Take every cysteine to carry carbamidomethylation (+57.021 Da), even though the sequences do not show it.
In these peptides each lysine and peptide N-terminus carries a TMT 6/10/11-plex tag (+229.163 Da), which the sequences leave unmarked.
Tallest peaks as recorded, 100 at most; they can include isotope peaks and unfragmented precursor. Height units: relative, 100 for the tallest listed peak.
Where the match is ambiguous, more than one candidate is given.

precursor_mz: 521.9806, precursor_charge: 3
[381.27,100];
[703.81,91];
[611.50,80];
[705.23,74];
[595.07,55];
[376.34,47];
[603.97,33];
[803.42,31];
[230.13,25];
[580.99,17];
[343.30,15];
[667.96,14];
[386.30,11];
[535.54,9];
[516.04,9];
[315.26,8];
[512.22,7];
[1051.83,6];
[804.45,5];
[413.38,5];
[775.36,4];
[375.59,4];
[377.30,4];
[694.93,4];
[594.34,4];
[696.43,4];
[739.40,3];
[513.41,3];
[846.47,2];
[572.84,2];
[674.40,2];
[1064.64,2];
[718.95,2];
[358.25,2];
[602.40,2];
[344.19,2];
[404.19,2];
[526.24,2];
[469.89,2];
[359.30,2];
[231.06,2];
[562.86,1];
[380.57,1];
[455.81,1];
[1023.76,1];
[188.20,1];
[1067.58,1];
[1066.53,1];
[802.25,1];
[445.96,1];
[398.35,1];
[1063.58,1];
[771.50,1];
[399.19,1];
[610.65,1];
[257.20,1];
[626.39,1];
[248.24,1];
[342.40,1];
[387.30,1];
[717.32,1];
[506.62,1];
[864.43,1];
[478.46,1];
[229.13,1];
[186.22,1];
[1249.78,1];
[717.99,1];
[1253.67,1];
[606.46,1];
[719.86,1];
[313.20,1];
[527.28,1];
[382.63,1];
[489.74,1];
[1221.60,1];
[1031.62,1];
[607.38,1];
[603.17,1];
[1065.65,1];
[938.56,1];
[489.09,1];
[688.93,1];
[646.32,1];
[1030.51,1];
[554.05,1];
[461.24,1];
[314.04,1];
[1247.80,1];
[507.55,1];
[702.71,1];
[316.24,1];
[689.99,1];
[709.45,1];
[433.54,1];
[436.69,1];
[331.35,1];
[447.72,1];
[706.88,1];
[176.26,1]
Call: LPSFELLHK plus a sodium ion in place of a proton (+21.982 Da), site not determined (prob. 90%)
Explained peaks:
a1: 315.26
b1: 343.30
y1: 376.34
y1 13C: 377.30
b5^2+: 413.38
p-18^3+: 516.04
b8^2+: 595.07
y8^2+: 611.50
b4: 674.40
y4: 739.40
b7: 1051.83

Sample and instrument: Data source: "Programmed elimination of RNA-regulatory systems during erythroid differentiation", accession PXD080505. The study covers Homo sapiens and Mus musculus. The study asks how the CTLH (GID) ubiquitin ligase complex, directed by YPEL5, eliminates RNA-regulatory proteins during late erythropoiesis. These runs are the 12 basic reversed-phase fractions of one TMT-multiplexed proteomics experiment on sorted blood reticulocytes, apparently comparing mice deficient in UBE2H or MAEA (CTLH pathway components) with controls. Sample details: material: sorted blood reticulocytes; method: TMT multiplexed, SPS-MS3 with FAIMS; fraction: BPRP fraction 08. Digest: trypsin. Frag. method: CID. Expect fragment mass errors of up to 0.5 m/z.